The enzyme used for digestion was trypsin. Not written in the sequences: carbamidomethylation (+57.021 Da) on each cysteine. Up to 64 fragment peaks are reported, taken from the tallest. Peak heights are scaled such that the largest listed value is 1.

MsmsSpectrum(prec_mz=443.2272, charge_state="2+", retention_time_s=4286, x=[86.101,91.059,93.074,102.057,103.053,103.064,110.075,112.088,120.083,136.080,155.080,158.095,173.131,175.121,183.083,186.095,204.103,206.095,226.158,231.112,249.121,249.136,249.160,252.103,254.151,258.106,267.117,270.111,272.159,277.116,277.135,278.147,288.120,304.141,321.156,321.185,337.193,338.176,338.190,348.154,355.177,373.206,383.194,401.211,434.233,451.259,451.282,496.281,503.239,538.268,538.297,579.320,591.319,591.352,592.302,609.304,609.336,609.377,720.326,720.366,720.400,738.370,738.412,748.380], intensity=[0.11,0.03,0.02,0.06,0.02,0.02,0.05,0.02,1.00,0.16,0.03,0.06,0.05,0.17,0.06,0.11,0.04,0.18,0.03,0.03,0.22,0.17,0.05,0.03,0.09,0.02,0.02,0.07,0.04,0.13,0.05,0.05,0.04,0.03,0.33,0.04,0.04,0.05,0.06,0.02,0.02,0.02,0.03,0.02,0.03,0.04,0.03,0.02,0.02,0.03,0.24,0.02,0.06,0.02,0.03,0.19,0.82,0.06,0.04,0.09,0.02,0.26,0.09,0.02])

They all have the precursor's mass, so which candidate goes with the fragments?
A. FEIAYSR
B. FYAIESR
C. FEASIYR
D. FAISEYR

C, i.e. FEASIYR.

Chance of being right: 99%
Matched peaks: 175.121 -> y(1) | 338.176 -> y(2) | 451.259 -> y(3) | 538.297 -> y(4) | 609.336 -> y(5) | 738.370 -> y(6) | 277.116 -> b(2) | 348.154 -> b(3) | 158.095 -> y(1)-NH3 | 321.156 -> y(2)-NH3 | 434.233 -> y(3)-NH3 | 591.319 -> y(5)-H2O | 592.302 -> y(5)-NH3 | 720.366 -> y(6)-H2O | 249.121 -> a(2) | 272.159 -> int ASI | 120.083 -> imm. F